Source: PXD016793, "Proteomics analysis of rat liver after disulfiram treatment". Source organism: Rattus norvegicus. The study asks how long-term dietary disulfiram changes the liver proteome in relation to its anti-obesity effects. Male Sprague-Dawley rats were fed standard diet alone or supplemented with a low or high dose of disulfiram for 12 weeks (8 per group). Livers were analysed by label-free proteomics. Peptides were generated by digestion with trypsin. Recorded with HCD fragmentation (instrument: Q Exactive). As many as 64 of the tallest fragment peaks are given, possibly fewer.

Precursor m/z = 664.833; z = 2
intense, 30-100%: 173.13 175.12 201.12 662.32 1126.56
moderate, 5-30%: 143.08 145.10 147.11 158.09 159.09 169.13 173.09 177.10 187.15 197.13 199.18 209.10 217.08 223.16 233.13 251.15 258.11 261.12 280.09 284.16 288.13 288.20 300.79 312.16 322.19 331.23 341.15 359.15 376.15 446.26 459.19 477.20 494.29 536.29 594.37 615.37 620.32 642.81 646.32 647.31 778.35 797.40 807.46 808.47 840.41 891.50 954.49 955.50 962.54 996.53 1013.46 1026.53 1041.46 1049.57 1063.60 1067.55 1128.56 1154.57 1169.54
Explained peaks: no assignments
Plausible peptides: no reliable match